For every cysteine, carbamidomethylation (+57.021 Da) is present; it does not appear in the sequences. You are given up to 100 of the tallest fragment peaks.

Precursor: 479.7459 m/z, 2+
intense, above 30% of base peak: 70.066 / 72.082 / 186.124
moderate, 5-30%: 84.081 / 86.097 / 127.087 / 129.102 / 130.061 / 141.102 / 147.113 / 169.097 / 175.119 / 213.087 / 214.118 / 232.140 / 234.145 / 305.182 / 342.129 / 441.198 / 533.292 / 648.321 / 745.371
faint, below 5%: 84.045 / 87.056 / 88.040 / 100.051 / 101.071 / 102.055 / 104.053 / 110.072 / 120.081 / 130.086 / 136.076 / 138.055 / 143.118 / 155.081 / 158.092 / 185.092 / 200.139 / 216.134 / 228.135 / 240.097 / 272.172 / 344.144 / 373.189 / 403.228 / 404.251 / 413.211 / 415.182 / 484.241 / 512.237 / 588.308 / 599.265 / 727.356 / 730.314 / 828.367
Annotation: 186.124 is a2; 70.066 is immonium P; 72.082 is immonium V; 745.371 is y7; 342.129 is int PDE; 214.118 is b2; 305.182 is y3; 84.081 is immonium K-NH3; 213.087 is int PD; 129.102 is y1-H2O; 441.198 is int VPDE; 648.321 is y6; 234.145 is y2; 533.292 is y5; 147.113 is y1; 512.237 is int PDEVA; 373.189 is y7++; 404.251 is y4; 130.086 is y1-NH3; 87.056 is a1; 185.092 is int PD-CO; 102.055 is immonium E; 88.040 is immonium D; 344.144 is int DEV; 84.045 is immonium E-H2O; 599.265 is int PDEVAS; 415.182 is int DEVA; 727.356 is y7-H2O; 216.134 is y2-H2O
Best match: NVPDEVASK
How sure: confident
PTMs: none | Molecular formula: C40H67N11O16 | Precursor error: +0.5 ppm | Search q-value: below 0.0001 | Observed mass: 957.477 Da

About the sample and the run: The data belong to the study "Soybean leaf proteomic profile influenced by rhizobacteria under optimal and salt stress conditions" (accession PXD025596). Source species: Glycine max. Recorded for this sample: material: leaf; setting: growth chamber, vermiculite; time: 28 days after planting. Proteins were proteolysed with trypsin. The spectra were recorded on Q Exactive HF.